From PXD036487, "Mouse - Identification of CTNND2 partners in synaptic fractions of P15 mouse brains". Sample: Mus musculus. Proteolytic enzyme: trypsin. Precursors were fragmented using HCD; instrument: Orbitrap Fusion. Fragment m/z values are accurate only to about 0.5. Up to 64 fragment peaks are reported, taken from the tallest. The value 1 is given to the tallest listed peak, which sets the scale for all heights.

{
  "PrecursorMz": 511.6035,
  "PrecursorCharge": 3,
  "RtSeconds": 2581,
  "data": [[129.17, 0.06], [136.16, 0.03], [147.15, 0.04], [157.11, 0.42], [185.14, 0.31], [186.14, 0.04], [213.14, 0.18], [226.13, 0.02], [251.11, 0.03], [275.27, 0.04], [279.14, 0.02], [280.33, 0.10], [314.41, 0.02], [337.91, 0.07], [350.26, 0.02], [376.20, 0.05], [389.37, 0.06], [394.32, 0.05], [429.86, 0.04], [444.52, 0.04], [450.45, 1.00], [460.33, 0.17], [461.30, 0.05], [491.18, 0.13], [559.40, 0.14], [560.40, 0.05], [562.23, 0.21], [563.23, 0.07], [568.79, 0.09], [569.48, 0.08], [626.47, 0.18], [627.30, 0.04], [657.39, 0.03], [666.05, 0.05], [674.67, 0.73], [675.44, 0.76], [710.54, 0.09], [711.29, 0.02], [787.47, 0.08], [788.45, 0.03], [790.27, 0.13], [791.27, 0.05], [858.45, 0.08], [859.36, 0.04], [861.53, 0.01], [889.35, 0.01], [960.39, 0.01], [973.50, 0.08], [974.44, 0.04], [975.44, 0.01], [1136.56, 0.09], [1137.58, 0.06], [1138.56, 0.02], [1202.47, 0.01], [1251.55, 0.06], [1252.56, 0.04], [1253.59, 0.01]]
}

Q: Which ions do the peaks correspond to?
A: 147.15 -> y1 +K; 275.27 -> y2 +Q; 491.18 -> y4 +SE; 675.44 -> y6 +AL; 710.54 -> y13 2+; 858.45 -> b8; 429.86 -> b8 2+; 129.17 -> y1-H2O; 859.36 -> b8 13C

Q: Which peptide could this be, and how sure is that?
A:
1. LQMTEAALALSEQK	highly likely